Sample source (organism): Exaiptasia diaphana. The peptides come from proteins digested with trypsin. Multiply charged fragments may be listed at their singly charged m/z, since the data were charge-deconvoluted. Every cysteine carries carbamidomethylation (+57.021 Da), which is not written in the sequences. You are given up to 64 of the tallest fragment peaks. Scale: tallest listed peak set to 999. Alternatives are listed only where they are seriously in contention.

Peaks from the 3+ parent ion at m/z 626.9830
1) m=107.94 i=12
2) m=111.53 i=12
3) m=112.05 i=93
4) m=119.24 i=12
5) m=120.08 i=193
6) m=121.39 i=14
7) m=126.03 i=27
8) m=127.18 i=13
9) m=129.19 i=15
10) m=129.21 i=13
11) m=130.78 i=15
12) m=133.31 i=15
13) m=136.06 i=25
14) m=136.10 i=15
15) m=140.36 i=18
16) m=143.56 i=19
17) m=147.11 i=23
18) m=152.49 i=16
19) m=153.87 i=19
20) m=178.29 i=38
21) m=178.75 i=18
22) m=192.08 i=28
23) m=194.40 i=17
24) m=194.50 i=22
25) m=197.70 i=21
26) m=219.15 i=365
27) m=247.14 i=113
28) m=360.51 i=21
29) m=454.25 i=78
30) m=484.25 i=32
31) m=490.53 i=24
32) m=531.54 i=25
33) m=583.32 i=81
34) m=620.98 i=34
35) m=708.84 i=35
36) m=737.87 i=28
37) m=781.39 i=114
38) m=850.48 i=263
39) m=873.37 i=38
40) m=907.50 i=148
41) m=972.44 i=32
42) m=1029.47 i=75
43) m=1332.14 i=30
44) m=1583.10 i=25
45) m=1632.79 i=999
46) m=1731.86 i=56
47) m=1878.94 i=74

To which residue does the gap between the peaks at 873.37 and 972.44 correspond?
Gap of 99.07 observed, consistent with residue mass 99.07 for valine (V).

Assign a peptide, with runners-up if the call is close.
FVASSHDEVGPGIVHEAK, 0.99

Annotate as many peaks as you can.
y1 at 147.11 | y4 at 484.25 | y5 at 583.32 | y8 at 850.48 | y9 at 907.50 | y9 2+ at 454.25 | y14 2+ at 737.87 | y15 2+ at 781.39 | y16 at 1632.79 | y17 at 1731.86 | b2 at 247.14 | b8 at 873.37 | b9 at 972.44 | b10 at 1029.47 | a2 at 219.15 | prec-H2O 3+ at 620.98 | prec at 1878.94 | imm(F) at 120.08

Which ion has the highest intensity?
m/z 1632.79 is labelled y16, which refers to the last 16 residues (ASSHDEVGPGIVHEAK), charge 1+.

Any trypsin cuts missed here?
No missed sites.